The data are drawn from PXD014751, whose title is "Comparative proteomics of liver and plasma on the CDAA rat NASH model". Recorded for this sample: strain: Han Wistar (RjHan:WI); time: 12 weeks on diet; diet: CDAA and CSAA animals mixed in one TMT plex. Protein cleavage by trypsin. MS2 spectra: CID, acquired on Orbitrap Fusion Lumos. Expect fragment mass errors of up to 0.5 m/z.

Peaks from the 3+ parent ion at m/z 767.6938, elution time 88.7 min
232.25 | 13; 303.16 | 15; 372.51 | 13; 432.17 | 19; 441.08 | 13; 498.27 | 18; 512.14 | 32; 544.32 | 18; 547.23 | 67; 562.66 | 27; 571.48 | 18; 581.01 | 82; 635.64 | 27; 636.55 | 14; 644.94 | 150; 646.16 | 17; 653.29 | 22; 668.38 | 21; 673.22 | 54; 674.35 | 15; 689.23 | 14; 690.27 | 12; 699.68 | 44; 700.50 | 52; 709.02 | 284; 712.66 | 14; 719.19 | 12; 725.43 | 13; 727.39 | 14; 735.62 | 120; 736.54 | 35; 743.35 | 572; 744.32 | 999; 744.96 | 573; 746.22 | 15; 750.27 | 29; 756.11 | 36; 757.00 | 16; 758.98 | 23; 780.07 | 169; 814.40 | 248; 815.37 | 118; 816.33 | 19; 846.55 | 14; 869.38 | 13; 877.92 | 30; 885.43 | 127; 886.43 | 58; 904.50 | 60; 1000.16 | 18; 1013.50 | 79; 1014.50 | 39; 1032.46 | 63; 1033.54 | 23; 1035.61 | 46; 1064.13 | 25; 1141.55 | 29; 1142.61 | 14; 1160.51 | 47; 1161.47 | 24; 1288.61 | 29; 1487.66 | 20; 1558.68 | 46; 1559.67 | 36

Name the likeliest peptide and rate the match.
(+229.16)-DQAEAC(+57.02)QQQQAAPVDEAGR (prob. 99%)

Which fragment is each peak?
y3 +AGR: 303.16
y4 +E: 432.17
y5 +D: 547.23
y7 +PV: 743.35
y8 +A: 814.40
y9 +A: 885.43
y10 +Q: 1013.50
y11 +Q: 1141.55
b3 +(+229.16)-DQA: 544.32
b4 +E: 673.22
b6 +AC(+57.02): 904.50
b7 +Q: 1032.46
b8 +Q: 1160.51
b8 2+: 581.01
b9 +Q: 1288.61
b9 2+: 644.94
b10 2+ +Q: 709.02
b11 +A: 1487.66
b12 +A: 1558.68
b12 2+: 780.07
b14 2+ +PV: 877.92
b17 2+ +DEA: 1035.61
b18 2+ +G: 1064.13
b11-H2O 2+: 735.62
b5 or b11 2+: 744.32
b4 13C: 674.35
y8 13C: 815.37
b7 13C: 1033.54
y11 13C: 1142.61
b8 13C: 1161.47
b12 13C: 1559.67

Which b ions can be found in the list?
b3, b4, b6, b7, b8, b9, b10, b11, b12, b14, b17 and b18.

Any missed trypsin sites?
None were missed.